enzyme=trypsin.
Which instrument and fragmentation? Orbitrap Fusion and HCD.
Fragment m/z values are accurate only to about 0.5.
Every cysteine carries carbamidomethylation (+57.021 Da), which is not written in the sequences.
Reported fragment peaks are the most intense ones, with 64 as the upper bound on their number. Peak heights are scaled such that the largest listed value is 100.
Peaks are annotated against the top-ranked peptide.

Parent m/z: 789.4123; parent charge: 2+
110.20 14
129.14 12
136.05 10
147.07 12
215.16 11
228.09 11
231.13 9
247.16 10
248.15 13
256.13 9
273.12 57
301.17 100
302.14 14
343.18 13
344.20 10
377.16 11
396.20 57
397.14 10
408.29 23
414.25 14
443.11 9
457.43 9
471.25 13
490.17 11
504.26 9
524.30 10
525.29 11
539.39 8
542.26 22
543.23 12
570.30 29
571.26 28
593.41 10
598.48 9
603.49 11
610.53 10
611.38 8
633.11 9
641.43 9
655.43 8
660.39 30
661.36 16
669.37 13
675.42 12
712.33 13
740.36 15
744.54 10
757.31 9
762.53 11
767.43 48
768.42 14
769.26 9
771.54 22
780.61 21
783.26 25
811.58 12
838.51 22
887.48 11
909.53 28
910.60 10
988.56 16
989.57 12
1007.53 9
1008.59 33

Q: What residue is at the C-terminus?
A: That is lysine (K).

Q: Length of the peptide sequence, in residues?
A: 14 amino acid residues.

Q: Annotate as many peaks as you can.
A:
147.07 → y1 +K
248.15 → y2 +T
408.29 → y3 +C
571.26 → y4 +Y
767.43 → y6 +PV
838.51 → y7 +A
909.53 → y8 +A
1008.59 → y9 +V
301.17 → b2 +HY
414.25 → b3 +L
471.25 → b4 +G
570.30 → b5 +V
669.37 → b6 +V
740.36 → b7 +A
811.58 → b8 +A
1007.53 → b10 +PV
129.14 → y1-H2O
231.13 → y2-NH3
396.20 → b3-H2O
273.12 → a2
542.26 → a5
641.43 → a6
780.61 → p-H2O 2+
136.05 → Imm-Y
397.14 → b3-H2O iso1
768.42 → y6 iso1
910.60 → y8 iso1

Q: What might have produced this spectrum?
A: {"HYLGVVAAPVYCTK": 0.99}

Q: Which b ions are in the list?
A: b2, b3, b4, b5, b6, b7, b8 and b10.